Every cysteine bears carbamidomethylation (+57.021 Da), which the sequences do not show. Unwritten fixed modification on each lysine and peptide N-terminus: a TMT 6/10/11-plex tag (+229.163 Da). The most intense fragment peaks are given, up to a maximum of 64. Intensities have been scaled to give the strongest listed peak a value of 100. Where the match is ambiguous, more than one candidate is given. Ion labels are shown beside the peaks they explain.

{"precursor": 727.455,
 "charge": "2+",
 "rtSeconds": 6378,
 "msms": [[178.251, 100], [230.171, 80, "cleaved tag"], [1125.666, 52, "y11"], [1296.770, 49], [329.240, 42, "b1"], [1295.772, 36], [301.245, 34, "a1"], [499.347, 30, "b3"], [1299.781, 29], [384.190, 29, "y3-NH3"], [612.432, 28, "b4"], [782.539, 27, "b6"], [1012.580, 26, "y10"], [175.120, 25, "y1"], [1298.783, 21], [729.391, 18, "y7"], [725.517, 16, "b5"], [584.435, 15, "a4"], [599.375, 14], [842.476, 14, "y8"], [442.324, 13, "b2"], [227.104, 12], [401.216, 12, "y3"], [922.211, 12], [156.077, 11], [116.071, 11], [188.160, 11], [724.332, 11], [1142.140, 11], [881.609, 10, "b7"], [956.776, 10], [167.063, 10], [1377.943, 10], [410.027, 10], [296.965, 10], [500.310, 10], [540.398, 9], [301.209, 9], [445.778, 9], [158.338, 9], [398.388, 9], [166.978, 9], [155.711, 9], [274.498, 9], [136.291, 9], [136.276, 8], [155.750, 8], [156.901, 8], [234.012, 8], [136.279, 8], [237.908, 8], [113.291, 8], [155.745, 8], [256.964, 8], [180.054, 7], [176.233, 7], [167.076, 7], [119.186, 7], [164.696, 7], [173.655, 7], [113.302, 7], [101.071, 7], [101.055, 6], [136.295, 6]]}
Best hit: VLGILGVTAPER
Conf.: confident
Other possibilities: none
Mods: only the fixed ones
Formula: C63[13C]4H117N16[15N]O18
Theoretical neutral mass: 1452.8867 Da
Matched intensity: 44%
Cleavages seen: 9 of 11
Measured neutral mass: 1452.895 Da

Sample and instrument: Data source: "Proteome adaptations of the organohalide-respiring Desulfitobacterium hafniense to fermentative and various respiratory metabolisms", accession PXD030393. Sampled organism(s): Desulfitobacterium hafniense DCB-2. Sample details: strain: DCB-2; material: cells; extract: OFF-Gel peptide fraction; fraction: 05. Protease used: trypsin. Instrument: Orbitrap Fusion Lumos (fragmentation by HCD).